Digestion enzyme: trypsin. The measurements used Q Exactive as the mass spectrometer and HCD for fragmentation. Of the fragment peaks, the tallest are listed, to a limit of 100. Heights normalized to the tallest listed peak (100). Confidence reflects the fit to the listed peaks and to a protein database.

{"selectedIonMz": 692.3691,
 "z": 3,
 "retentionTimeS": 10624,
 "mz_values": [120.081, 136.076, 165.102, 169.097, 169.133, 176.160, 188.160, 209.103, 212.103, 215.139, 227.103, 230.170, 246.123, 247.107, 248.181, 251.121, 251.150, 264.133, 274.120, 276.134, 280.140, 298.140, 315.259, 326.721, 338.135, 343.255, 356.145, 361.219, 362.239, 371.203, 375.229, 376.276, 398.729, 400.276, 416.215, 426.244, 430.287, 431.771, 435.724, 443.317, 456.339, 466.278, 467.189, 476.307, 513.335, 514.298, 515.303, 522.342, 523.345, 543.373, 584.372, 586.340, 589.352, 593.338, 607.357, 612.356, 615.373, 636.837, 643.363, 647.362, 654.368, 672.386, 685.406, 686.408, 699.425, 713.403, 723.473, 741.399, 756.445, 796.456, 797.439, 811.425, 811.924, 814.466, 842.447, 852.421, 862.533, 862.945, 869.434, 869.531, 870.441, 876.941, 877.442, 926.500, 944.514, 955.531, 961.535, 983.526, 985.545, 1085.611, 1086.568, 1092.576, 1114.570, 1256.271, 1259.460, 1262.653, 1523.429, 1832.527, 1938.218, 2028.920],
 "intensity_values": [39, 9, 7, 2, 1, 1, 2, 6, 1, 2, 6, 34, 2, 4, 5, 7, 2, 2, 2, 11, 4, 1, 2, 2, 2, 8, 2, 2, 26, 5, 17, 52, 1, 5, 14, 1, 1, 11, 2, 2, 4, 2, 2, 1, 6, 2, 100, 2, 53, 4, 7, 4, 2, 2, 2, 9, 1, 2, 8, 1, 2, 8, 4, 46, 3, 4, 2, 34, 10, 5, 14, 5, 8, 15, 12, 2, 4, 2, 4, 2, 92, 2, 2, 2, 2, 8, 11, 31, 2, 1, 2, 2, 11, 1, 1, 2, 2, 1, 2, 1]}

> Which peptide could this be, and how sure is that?
(tmt)-LGDPEELMFQYFK(tmt)
Confidence: firm, 99%

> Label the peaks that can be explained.
376.276 is y1 +K(tmt), 523.345 is y2 +F, 686.408 is y3 +Y, 814.466 is y4 +Q, 961.535 is y5 +F, 1092.576 is y6 +M, 343.255 is b1 +(tmt)-L, 400.276 is b2 +G, 515.303 is b3 +D, 612.356 is b4 +P, 741.399 is b5 +E, 870.441 is b6 +E, 983.526 is b7 +L, 1114.570 is b8 +M, 796.456 is y4-H2O, 797.439 is y4-NH3, 944.514 is y5-NH3, 315.259 is a1, 713.403 is a5, 842.447 is a6, 955.531 is a7, 1086.568 is a8, 227.103 is internal PE, 276.134 is internal FQ, 338.135 is internal PEE-H2O, 356.145 is internal PEE, 120.081 is immonium F, 136.076 is immonium Y, 230.170 is tag ion

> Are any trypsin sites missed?
Missed sites: 0.

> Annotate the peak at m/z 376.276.
m/z 376.276, ion y1, the last residue (K), charge 1+.